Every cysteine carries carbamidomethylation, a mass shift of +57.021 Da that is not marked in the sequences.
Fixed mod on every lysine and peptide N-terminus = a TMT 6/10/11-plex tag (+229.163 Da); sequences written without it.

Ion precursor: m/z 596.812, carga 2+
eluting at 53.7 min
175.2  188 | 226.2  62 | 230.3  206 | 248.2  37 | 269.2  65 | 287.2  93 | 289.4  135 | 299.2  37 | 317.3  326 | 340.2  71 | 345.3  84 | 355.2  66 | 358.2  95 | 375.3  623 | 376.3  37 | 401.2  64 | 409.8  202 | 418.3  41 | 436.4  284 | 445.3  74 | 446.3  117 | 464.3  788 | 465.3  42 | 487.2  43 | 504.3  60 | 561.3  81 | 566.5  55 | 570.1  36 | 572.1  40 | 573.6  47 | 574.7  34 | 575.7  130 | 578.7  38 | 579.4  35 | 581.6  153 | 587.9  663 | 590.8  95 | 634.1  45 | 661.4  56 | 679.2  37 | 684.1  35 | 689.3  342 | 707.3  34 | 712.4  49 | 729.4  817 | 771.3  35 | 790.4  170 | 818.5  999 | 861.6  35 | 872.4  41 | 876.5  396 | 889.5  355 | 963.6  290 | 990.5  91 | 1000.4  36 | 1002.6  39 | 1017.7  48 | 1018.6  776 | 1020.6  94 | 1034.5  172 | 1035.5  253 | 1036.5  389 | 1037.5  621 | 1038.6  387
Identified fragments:
mz,ion
175.2,y1
287.2,y2-NH3
289.4,a1
317.3,b1
358.2,y3-NH3
375.3,y3
376.3,y3 13C
436.4,a2
446.3,b2-H2O
464.3,b2
465.3,b2 13C
487.2,y4-NH3
504.3,y4
561.3,b3
587.9,prec-H2O++
661.4,a4
689.3,b4
712.4,y6-NH3
729.4,y6
818.5,b5
861.6,a6
872.4,b6-NH3
876.5,y7
889.5,b6
1018.6,b7
Suggested sequence: SFPQEAER 99%
Mods: only the fixed ones
Backbone bonds with an ion: 7 of 7
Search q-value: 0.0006
Measured neutral mass: 1191.609 Da
Order not fixed by the main ion series: none

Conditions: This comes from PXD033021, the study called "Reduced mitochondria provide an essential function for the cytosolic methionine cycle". Taxon: Paratrimastix pyriformis. Sample conditions: material: cells; tmt channels: differential centrifugation subcellular fractions (LOPIT). The proteins were cleaved with trypsin. Instrument: Orbitrap Fusion; fragmentation: CID. Fragment m/z values are accurate only to about 0.5.